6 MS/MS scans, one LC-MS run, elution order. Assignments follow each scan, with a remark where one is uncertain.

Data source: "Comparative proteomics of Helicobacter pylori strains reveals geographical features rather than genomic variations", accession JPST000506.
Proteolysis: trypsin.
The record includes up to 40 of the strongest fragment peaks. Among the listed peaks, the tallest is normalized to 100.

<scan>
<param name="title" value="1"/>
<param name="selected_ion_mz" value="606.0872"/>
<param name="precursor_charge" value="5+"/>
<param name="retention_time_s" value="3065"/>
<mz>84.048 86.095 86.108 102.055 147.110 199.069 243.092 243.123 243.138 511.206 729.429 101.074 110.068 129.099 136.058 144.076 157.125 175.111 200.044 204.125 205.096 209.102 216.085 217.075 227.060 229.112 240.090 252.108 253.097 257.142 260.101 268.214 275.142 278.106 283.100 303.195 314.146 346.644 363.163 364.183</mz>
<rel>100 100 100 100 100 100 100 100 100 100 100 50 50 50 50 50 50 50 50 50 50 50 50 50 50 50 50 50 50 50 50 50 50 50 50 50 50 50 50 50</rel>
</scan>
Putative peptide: ENHM(ox)QVLLEGNTDEFGSSEYNQALGVK as its M+1 isotope (prob. 20%) or EN(deam)HM(ox)QVLLEGNTDEFGSSEYNQALGVK (prob. 5%) or ENHM(ox)QVLLEGN(deam)TDEFGSSEYNQALGVK (prob. 5%) or another sequence or form (prob. 70%)
Ion assignments for the leading candidate: immonium L/I (86.095) | a1 (102.055) | y7 (729.429)

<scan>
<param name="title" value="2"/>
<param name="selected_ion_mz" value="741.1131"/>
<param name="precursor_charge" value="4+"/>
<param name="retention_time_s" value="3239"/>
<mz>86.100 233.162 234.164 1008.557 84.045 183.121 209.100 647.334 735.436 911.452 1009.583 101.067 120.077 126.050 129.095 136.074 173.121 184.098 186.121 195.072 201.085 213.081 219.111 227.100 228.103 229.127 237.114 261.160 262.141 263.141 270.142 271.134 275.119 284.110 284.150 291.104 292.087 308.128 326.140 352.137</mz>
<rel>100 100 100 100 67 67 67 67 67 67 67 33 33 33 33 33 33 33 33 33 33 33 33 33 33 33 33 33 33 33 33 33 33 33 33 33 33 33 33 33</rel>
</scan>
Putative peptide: SLQNMTHSTQNPNSPEGLLTYSLNADK as its M+1 isotope (prob. 30%) or SLQNM(ox)THATQNPNSPEGLLTYSLNADK as its M+1 isotope (prob. 5%) or SLQNMTHSTQN(deam)PNSPEGLLTYSLNADK (prob. 5%) or SLQNMTHSTQNPN(deam)SPEGLLTYSLNADK (prob. 5%) or another sequence or form (prob. 55%)
Ion assignments for the leading candidate: immonium E-H2O (84.045) | immonium Y (136.074) | y2 (262.141) | y6 (647.334) | y8 (911.452)

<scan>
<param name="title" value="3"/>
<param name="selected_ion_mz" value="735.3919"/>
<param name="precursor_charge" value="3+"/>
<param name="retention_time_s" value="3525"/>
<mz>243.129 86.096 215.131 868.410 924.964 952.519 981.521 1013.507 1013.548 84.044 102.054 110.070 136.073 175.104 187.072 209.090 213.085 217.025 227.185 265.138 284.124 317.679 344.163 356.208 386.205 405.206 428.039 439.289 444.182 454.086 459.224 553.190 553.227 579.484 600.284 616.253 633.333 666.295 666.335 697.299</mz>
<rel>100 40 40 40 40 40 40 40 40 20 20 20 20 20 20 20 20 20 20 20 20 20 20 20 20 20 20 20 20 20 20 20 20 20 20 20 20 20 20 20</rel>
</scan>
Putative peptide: none found

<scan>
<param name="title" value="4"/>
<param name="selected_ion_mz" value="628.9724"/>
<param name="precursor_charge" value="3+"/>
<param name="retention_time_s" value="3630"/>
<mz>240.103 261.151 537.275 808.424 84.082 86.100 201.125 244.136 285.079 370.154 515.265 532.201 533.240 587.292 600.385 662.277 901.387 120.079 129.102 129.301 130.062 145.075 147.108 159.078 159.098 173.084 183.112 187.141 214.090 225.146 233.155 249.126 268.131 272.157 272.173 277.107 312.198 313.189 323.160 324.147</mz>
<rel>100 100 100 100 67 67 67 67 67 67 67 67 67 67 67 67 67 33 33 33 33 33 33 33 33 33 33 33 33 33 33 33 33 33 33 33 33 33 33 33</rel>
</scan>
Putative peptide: M(ox)KEQEWDLSALFENK as its M+1 isotope (prob. 75%) or another sequence or form (prob. 25%)
Ion assignments: immonium K-NH3 (84.082) | immonium F (120.079) | y1-H2O (129.102) | y2 (261.151) | b4 (533.240) | y4 (537.275) | b5 (662.277) | y7 (808.424)

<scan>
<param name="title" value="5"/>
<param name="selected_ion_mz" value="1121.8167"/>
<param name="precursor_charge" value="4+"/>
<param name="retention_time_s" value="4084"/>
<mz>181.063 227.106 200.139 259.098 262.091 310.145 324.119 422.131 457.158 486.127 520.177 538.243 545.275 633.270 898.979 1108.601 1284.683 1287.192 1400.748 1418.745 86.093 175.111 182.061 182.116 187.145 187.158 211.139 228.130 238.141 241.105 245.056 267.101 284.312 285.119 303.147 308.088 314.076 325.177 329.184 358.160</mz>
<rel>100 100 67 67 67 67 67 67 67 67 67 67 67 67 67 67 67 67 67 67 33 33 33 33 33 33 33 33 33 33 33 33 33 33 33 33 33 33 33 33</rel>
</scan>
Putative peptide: NM(ox)SGNLPETINIYGYEVSGNVQYKNFVGTFSVARSWPTAR as its M+1 isotope (prob. 45%) or another sequence or form (prob. 55%)
Ion assignments: b2-NH3 (245.056) | b3-CH4SO (285.119) | b5 (520.177) | b6 (633.270) | y13-NH3 (1418.745)

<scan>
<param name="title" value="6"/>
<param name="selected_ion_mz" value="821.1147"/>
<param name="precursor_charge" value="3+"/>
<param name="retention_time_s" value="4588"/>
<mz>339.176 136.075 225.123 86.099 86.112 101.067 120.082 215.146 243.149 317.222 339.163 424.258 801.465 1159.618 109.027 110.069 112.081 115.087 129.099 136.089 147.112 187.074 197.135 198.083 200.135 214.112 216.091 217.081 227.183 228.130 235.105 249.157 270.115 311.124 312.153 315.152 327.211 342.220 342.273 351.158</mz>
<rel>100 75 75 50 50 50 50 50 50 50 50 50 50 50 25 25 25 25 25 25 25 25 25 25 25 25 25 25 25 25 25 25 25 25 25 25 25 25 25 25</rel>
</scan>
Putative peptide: unidentified